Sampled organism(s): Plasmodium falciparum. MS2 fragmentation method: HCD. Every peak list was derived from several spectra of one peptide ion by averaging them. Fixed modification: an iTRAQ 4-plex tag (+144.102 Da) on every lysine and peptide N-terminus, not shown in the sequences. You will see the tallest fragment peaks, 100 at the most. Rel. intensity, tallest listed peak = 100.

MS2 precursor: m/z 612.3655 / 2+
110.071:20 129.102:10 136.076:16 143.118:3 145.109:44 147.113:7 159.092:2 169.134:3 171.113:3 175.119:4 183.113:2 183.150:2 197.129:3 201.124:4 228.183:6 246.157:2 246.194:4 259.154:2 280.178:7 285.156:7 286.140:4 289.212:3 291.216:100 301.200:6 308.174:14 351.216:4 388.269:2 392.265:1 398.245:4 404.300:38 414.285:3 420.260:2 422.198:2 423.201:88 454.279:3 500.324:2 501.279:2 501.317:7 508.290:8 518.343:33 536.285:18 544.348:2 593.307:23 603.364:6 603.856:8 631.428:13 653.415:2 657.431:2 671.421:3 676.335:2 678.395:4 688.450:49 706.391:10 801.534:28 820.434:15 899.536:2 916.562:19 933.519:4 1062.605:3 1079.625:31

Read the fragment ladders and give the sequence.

Precursor m/z 612.3655 at 2+ works out to 1222.716 Da neutral mass.

y ladder (C-terminus first), start = water + proton (19.018):
y1 291.216: +272.198 = K(+144.10)
y2 404.300: +113.084 = L/I
y3 518.343: +114.043 = N
y4 631.428: +113.085 = L/I
y5 688.450: +57.022 = G
y6 801.534: +113.084 = L/I
y7 916.562: +115.028 = D
Final y -> MH+: 307.16 = Y with the terminal +144.10

With a proton (1.007) as the starting point, the b ladder from the N-terminus reads:
b1 308.174: +307.167 = Y with the terminal +144.10
b2 423.201: +115.027 = D
b3 536.285: +113.084 = L/I
b4 593.307: +57.022 = G
b5 706.391: +113.084 = L/I
b6 820.434: +114.043 = N
b7 933.519: +113.085 = L/I
Last b ion to whole peptide (MH+, less water): 272.19 = K(+144.10)

Spectrum assigned to YDIGLNIK (calc. 1222.717 Da). Telling L from I takes more than these masses.

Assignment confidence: firm
What each peak is: 291.216 y1 | 423.201 b2 | 688.450 y5 | 145.109 cleaved tag | 404.300 y2 | 518.343 y3 | 801.534 y6 | 593.307 b4 | 916.562 y7 | 536.285 b3 | 136.076 immonium Y | 820.434 b6 | 308.174 b1 | 631.428 y4 | 706.391 b5 | 508.290 a3 | 603.856 precursor-17^2 | 501.317 y3-17 | 285.156 internal GLN | 280.178 a1 | 603.364 precursor-18^2 | 678.395 a5 | 286.140 internal DIG | 398.245 internal IGLN | 933.519 b7 | 171.113 internal IG | 143.118 internal IG-28 | 671.421 y5-17 | 899.536 y7-17